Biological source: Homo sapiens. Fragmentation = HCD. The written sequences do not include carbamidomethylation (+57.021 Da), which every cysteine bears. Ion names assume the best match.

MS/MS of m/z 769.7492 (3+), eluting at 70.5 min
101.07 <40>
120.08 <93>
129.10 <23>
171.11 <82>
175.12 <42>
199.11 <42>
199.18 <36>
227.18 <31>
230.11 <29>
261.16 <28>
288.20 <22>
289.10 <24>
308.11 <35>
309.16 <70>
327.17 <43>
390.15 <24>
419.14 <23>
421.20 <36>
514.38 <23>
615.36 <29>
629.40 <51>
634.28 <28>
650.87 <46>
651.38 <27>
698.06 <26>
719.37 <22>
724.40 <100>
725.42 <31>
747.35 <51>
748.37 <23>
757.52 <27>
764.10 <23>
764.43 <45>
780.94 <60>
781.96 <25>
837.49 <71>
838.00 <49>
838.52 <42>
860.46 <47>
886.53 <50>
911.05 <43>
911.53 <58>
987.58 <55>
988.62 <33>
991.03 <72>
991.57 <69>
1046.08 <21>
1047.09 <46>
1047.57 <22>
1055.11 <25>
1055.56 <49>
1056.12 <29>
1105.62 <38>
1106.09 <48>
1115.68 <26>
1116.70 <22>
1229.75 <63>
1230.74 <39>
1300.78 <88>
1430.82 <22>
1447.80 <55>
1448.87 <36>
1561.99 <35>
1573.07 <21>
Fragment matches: 175.12 (y1+), 288.20 (y2+), 629.40 (y5+), 886.53 (y7+), 987.58 (y8+), 650.87 (y11++), 1447.80 (y12+), 724.40 (y12++), 780.94 (y13++), 837.49 (y14++), 991.03 (y16++), 199.11 (b2+), 327.17 (b3+), 747.35 (b6+), 309.16 (b3-H2O+), 171.11 (a2+), 101.07 (imm(Q)), 120.08 (imm(F))
Top hit: PTQCFLLFANQTEKDIILR (0.99)
Mods: only the fixed ones
Cleavages seen: 11 of 18
Protein: NADH-cytochrome b5 reductase 1 (CYB5R1, Q9UHQ9)
Residues: 205-223
Neutral mass: 2306.226 Da